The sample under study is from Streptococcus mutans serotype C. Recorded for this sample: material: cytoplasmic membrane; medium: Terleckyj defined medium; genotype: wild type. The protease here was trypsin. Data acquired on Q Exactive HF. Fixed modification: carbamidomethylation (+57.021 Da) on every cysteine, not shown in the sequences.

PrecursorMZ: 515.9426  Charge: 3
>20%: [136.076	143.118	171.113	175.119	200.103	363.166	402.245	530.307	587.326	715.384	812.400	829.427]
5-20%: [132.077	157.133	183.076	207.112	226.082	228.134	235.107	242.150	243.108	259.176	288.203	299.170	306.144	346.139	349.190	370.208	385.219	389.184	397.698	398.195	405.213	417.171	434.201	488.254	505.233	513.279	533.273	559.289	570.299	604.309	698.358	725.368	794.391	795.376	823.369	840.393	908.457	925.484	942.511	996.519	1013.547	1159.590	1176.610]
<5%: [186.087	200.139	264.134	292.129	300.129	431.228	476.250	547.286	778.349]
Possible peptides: {"AVAQYAINQGQNLR": "99%"}
Chemical formula: C66H108N22O21
Theoretical neutral mass: 1544.8059 Da
Precursor error: +0.0 ppm
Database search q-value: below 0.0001
From protein: ABC transporter substrate-binding protein/permease (IGS65_004085, A0AAX1K5A2)
Residues: 184-197
Neutral mass: 1544.806 Da
Order taken from the database: A1-V2
Annotated peaks: 175.119 y1+ | 288.203 y2+ | 402.245 y3+ | 530.307 y4+ | 587.326 y5+ | 715.384 y6+ | 829.427 y7+ | 942.511 y8+ | 1013.547 y9+ | 1176.610 y10+ | 171.113 b2+ | 242.150 b3+ | 370.208 b4+ | 533.273 b5+ | 604.309 b6+ | 385.219 y3-NH3+ | 513.279 y4-NH3+ | 570.299 y5-NH3+ | 698.358 y6-NH3+ | 812.400 y7-NH3+ | 925.484 y8-NH3+ | 996.519 y9-NH3+ | 1159.590 y10-NH3+ | 143.118 a2+ | 186.087 int. QG | 200.103 int. AQ | 200.139 int. IN-CO | 207.112 int. YA-CO | 228.134 int. IN | 235.107 int. YA | 243.108 int. NQ | 264.134 int. QY-CO | 292.129 int. QY | 299.170 int. VAQ | 300.129 int. NQG | 363.166 int. AQY | 434.201 int. AQYA | 476.250 int. QYAI | 136.076 immonium Y